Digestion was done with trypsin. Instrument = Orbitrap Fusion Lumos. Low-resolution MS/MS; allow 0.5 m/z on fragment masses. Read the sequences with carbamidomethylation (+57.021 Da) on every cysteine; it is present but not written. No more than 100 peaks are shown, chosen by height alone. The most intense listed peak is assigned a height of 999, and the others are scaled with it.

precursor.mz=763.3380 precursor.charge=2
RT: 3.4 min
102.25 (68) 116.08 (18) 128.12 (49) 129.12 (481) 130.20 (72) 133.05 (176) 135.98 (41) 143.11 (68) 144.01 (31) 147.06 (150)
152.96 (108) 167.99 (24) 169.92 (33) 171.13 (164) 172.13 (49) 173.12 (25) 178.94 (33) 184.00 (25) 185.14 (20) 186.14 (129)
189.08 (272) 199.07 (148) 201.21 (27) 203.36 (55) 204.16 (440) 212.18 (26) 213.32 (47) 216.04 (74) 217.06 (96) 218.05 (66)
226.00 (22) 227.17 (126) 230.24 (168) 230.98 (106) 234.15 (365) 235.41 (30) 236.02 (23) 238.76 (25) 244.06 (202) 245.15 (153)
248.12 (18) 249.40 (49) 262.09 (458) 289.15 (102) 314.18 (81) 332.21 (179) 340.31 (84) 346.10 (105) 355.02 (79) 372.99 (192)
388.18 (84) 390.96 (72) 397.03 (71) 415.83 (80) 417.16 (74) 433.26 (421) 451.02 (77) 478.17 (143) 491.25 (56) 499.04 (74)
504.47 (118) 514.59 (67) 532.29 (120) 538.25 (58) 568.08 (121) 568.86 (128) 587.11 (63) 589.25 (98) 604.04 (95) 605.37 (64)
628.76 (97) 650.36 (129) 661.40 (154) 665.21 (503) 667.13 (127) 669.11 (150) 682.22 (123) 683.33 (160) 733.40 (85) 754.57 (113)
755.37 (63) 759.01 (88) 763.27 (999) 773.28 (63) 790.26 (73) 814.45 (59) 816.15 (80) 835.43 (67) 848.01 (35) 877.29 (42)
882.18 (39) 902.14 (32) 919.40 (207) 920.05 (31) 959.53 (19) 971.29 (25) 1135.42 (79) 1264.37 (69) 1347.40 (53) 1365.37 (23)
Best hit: CTESEEEEVTKGK (prob. 0.99)
Modified residues: only the fixed ones
Elemental formula: C60H100N16O28S
Precursor error: +0.1 ppm
Explained intensity: 36%
Bonds covered: 11 of 12
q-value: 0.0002
Observed mass: 1524.661 Da
Order not fixed by the main ion series: none
Annotated peaks:
y1-H2O: 129.12
a1: 133.05
y1: 147.06
y2-H2O: 186.14
y2: 204.16
a2: 234.15
b2-H2O: 244.06
b2: 262.09
y3-H2O: 314.18
y3: 332.21
y4: 433.26
b4: 478.17
y5: 532.29
b5-H2O: 589.25
y6: 661.40
y12++: 683.33
prec-H2O++: 754.57
y8: 919.40
y10: 1135.42